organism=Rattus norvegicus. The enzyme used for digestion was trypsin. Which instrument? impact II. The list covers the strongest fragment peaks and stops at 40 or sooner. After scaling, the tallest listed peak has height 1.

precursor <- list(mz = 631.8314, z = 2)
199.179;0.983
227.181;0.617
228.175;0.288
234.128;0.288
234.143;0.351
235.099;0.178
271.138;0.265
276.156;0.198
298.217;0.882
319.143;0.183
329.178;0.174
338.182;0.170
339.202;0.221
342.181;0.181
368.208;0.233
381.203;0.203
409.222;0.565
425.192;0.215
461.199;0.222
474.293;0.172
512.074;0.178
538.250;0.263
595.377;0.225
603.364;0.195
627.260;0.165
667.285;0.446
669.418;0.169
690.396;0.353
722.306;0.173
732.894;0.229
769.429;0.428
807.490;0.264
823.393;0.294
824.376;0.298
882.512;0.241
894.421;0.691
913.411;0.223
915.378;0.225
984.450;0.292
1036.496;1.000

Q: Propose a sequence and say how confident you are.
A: LLAAAGVEFDEK (0.99)

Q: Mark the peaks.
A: y(2) at 276.156; y(4) at 538.250; y(5) at 667.285; y(7) at 823.393; y(8) at 894.421; y(10) at 1036.496; b(3) at 298.217; a(2) at 199.179; internal AAAG at 271.138

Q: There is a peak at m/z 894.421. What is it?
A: What appears at m/z 894.421 is y(8), namely the last 8 residues (AGVEFDEK), charge 1+.

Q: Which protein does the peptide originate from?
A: Glutathione S-transferase alpha-1 (Gsta1, P00502), residues 22 to 33 (shared; other genes: 1).

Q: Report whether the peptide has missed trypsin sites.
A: No missed cleavages.

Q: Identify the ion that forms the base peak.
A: The ion y(10) accounts for m/z 1036.496: the last 10 residues (AAAGVEFDEK), charge 1+.